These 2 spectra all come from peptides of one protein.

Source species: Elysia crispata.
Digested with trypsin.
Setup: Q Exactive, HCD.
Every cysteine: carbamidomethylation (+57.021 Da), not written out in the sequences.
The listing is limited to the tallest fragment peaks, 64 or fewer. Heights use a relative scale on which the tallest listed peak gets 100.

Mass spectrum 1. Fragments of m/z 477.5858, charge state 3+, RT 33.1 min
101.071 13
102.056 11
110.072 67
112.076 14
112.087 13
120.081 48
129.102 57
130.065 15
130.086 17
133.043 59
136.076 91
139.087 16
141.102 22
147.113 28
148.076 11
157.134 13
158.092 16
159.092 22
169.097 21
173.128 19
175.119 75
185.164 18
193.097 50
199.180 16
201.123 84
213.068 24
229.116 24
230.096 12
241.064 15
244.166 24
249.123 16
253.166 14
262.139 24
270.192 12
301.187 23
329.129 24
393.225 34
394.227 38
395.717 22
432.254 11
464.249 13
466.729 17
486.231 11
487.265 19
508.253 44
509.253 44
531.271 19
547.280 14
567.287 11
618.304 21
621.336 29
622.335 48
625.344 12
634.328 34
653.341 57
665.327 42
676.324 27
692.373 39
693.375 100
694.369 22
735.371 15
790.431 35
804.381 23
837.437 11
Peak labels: 147.113 -> y1, 244.166 -> y2, 301.187 -> y3, 464.249 -> y4, 665.327 -> y6, 270.192 -> b2, 653.341 -> b5, 129.102 -> y1-18, 130.086 -> y1-17, 253.166 -> b2-17, 625.344 -> a5, 112.087 -> immonium R-17, 136.076 -> immonium Y
Sequences that fit:
1. IRYYGLSNYGPK, confident

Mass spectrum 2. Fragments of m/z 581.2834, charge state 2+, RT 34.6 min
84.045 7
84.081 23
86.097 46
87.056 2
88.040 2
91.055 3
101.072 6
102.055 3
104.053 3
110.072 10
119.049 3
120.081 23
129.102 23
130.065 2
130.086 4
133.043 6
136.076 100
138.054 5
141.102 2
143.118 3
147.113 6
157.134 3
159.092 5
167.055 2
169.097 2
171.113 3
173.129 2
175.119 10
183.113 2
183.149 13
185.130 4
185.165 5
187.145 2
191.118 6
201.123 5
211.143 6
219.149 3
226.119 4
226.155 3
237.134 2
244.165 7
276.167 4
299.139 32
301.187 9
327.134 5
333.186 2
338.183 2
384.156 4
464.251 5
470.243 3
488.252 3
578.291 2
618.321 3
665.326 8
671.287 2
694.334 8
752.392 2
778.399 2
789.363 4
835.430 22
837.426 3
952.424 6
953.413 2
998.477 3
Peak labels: 147.113 -> y1, 244.165 -> y2, 301.187 -> y3, 464.251 -> y4, 578.291 -> y5, 665.326 -> y6, 778.399 -> y7, 835.430 -> y8, 327.134 -> b2, 384.156 -> b3, 129.102 -> y1-18, 130.086 -> y1-17, 226.155 -> y2-18, 299.139 -> a2, 143.118 -> int(GL-28), 171.113 -> int(GL), 173.129 -> int(LS-28), 183.113 -> int(LS-18), 201.123 -> int(LS), 84.081 -> immonium K-17, 86.097 -> immonium L/I, 87.056 -> immonium N, 136.076 -> immonium Y
Sequences that fit:
1. YYGLSNYGPK, confident

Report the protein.
NADP-dependent oxidoreductase domain-containing protein (RRG08_018086, A0AAE0ZEC3).

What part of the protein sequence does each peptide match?
IRYYGLSNYGPK (194-205), YYGLSNYGPK (196-205).

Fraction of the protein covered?
12 of 383 residues (3%).